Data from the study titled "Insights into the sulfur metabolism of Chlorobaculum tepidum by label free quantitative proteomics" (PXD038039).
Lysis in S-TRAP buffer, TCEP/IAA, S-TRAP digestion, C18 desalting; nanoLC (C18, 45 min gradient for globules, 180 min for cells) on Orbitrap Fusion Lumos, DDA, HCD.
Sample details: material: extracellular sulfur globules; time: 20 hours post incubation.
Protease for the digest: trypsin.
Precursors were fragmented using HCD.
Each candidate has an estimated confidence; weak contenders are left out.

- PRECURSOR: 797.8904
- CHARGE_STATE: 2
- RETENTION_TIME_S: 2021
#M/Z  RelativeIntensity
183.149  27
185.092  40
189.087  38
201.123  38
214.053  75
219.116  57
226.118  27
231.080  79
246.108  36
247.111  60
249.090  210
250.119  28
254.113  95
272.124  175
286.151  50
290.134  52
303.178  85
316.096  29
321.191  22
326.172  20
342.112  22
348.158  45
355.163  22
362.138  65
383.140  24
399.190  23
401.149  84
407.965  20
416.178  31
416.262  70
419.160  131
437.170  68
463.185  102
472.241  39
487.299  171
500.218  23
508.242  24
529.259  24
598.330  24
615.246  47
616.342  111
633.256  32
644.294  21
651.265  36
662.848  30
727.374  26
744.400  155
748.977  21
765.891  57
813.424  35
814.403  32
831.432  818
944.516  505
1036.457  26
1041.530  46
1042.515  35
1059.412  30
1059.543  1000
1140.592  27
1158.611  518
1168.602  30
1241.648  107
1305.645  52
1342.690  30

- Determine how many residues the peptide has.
  The peptide has 14 residues.

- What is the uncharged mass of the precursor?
  Mass (neutral) 1593.766 Da, computed as (m/z − 1.00728) × 2.

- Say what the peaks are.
  y2 (303.178), y3 (416.262), y4 (487.299), y5 (616.342), y6 (744.400), y7 (831.432), y8 (944.516), y9 (1059.543), y10 (1158.611), y11 (1305.645), b2 (189.087), b3 (290.134), b4 (437.170), b6 (651.265), y2-NH3 (286.151), y5-H2O (598.330), y6-NH3 (727.374), y7-H2O (813.424), y7-NH3 (814.403), y9-H2O (1041.530), y9-NH3 (1042.515), y10-H2O (1140.592), y11-CH4SO (1241.648), y12-CH4SO (1342.690), b3-H2O (272.124), b4-H2O (419.160), b5-CH4SO (472.241), b6-H2O (633.256), precursor-CH4SO 2+ (765.891), internal-IS (201.123), internal-M(+15.99)V-CO (219.116), internal-TM(+15.99)-H2O (231.080), internal-M(+15.99)V (247.111), internal-TM(+15.99) (249.090), internal-TM(+15.99)V (348.158), internal-M(+15.99)VD (362.138), internal-SQEA (416.178), internal-TM(+15.99)VD (463.185)

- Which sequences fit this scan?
  STTM(+15.99)VDISQEALQR
ID confidence: 99%

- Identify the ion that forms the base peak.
  At m/z 1059.543: y9, corresponding to the last 9 residues (DISQEALQR), charge 1+.

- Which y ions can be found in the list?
  y2, y3, y4, y5, y6, y7, y8, y9, y10 and y11.

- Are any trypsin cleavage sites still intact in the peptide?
  Missed sites: 0.

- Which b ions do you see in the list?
  b2, b3, b4 and b6.